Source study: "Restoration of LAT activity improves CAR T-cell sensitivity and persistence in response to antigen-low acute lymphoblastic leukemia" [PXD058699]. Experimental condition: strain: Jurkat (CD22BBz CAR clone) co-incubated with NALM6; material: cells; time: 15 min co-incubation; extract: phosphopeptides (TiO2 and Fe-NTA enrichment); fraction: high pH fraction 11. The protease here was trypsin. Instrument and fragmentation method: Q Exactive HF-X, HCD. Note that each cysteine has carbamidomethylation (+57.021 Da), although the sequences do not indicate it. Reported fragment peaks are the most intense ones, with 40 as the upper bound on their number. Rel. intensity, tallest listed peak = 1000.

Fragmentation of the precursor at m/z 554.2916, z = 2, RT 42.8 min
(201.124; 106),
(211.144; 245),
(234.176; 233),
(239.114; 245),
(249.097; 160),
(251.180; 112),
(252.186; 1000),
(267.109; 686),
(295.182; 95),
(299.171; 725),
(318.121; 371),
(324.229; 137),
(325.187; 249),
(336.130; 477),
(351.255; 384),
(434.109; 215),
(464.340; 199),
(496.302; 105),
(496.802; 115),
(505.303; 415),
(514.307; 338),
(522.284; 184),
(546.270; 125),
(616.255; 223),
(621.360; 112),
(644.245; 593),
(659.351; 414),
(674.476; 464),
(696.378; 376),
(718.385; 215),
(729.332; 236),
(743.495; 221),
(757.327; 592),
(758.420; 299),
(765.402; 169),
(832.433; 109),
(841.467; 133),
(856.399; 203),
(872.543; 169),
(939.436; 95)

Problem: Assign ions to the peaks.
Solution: 201.124 = int VT | 211.144 = int PL | 234.176 = y2-H2O | 239.114 = a2 | 249.097 = b2-H2O | 252.186 = y2 | 267.109 = b2 | 324.229 = int PLL | 336.130 = b3-H3PO4 | 351.255 = y3 | 434.109 = b3 | 464.340 = y4 | 505.303 = precursor-H3PO4^2+ | 546.270 = b5-H3PO4 | 616.255 = a5 | 644.245 = b5 | 659.351 = b6-H3PO4 | 674.476 = y6 | 729.332 = a6 | 743.495 = y7-H3PO4 | 757.327 = b6 | 758.420 = b7-H3PO4 | 841.467 = y7 | 856.399 = b7 | 872.543 = y8-H3PO4 | 939.436 = b8-H2O

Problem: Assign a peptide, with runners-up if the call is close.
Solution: HES(+79.97)PLLVTK(+4.03)
Estimated confidence: 99%

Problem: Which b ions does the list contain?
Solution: b2, b3, b5, b6 and b7.

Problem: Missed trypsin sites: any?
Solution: None present.